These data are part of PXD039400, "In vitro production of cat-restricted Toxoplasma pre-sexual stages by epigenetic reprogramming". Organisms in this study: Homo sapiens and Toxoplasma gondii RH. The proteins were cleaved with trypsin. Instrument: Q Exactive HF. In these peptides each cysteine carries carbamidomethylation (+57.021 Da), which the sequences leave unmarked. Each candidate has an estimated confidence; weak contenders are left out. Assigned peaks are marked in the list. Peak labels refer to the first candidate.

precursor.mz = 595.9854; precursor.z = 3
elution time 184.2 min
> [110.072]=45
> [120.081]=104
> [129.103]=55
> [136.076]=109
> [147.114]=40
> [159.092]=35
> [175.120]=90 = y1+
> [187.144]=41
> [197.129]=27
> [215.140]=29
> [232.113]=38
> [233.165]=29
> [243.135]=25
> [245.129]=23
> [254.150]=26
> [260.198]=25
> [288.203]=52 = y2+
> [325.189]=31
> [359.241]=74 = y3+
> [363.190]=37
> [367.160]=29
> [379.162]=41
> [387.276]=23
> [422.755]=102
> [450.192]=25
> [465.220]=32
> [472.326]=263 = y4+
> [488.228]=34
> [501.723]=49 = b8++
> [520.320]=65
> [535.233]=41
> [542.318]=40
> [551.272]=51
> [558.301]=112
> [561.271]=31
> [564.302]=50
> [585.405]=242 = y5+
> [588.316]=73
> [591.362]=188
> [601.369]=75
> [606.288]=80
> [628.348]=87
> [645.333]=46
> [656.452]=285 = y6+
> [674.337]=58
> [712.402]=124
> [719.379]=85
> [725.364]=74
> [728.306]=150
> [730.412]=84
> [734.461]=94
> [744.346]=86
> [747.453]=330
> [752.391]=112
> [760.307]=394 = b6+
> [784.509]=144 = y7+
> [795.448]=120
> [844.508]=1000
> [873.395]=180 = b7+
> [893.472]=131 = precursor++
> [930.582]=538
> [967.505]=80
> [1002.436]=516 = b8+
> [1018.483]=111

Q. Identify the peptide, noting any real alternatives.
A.
  TEEREDLEQAILAIR	very high

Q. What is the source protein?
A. ubiquitinyl hydrolase 1 (BN1205_101000, A0A0F7VAU1, Toxoplasma gondii), residues 3833 to 3847 (shared; other genes: 1).